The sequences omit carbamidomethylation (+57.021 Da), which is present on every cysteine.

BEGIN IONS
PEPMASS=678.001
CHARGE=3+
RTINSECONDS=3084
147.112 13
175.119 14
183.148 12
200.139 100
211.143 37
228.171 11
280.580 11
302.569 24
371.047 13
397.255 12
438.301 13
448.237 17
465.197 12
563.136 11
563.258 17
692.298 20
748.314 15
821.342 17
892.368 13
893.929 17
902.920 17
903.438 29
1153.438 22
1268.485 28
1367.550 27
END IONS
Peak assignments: 175.12 [y1], 183.15 [internal-IP-CO], 200.14 [a2], 211.14 [internal-IP], 228.17 [internal-VK], 448.24 [y3], 563.26 [y4], 692.30 [y5], 821.34 [y6], 892.37 [y7], 893.93 [y15-H2O++], 902.92 [y15++], 1268.49 [y10], 1367.55 [y11]
Best hit: NIPLVKVDCTAEEDLCR, near certain, 99%
PTMs: only the fixed ones; Chemical formula: C84H142N24O30S2; Theoretical neutral mass: 2030.9765 Da; Intensity explained: 67%; Protein's organism: Aspergillus brasiliensis; Precursor neutral mass: 2030.981 Da; Residues whose order the peaks leave open: N1-I2, P3-K6, D8-T10, L15-C16

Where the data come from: Organism: Aspergillus brasiliensis CBS 101740. Recorded for this sample: strain: CBS 101740; material: conidia; treatment: pulsed light; dose: 1.24 J/cm2. Protease for the digest: trypsin. Instrument: Q Exactive HF.